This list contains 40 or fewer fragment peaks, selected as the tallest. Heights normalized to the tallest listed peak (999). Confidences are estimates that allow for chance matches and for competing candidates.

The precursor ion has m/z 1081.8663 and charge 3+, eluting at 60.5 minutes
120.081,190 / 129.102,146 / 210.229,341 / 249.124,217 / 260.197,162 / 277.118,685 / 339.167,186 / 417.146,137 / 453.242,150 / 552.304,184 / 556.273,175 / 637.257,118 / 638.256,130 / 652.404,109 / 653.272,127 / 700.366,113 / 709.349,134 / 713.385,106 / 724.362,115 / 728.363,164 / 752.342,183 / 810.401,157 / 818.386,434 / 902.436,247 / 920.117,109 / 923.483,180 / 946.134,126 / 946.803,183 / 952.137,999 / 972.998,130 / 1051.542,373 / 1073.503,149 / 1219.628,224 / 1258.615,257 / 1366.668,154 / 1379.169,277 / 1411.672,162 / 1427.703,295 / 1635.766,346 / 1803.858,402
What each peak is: nothing assigned
Interpretation: unknown
Neutral mass: 3242.577 Da

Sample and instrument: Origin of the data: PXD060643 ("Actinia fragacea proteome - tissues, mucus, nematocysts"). The sample was obtained from Actinia fragacea. Sample conditions: extract: SDT buffer protein extract, trypsin digest. Proteins were subjected to digestion with trypsin. Instrument and fragmentation method: Q Exactive HF, HCD.